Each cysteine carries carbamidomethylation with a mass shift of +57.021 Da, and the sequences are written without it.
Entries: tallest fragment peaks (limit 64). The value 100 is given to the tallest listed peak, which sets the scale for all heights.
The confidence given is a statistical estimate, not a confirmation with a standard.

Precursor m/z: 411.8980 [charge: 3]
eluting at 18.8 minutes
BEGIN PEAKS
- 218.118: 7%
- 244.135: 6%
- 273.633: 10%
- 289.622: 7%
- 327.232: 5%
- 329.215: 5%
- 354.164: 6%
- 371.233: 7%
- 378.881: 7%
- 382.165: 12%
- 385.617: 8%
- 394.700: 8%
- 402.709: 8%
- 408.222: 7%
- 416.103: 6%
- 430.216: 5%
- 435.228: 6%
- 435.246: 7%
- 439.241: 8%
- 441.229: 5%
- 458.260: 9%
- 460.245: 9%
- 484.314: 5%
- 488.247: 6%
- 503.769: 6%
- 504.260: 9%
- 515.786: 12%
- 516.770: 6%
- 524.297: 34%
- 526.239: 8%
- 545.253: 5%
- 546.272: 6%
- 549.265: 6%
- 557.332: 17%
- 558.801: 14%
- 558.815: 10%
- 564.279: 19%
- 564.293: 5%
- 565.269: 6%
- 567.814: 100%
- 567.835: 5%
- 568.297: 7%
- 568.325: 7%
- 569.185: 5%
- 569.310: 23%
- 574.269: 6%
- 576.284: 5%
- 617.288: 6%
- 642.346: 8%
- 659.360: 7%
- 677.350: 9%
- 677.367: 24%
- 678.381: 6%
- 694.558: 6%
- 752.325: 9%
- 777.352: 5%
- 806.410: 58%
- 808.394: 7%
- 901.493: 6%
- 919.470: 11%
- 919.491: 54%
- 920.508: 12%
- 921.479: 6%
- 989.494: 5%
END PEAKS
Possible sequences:
  VSKLEIECKK (confidence 99%)
Modified residues: only the fixed ones | Matched intensity: 55% | Backbone bonds with an ion: 7 of 9 | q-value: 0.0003 | Source protein: Transcription regulator TrmB N-terminal domain-containing protein (NEF87_001274, A0ABY6HQY6) | Organism: Candidatus Lokiarchaeum | Precursor neutral mass: 1232.672 Da
Identified fragments: internal KLE = 371.233 | y9+++ = 378.881 | y6-H2O++ = 394.700 | y3 = 435.246 | internal SKLE = 458.260 | y7++ = 460.245 | internal KLEI = 484.314 | y8-NH3++ = 515.786 | y8++ = 524.297 | y4-H2O = 546.272 | b5 = 557.332 | y9-H2O++ = 558.801 | y4 = 564.279 | y9++ = 567.814 | y5-H2O = 659.360 | y5 = 677.367 | y6 = 806.410 | y7-H2O = 901.493 | y7 = 919.491

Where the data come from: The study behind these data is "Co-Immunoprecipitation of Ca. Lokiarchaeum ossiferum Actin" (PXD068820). Sample origin: Candidatus Lokiarchaeum ossiferum. Conditions of this sample: material: formaldehyde-crosslinked cell lysate; treatment: anti-Lokiactin antibody pull-down; extract: immunoprecipitation, on-bead digest. Proteolysis: trypsin. The experiment used timsTOF HT as its mass spectrometer.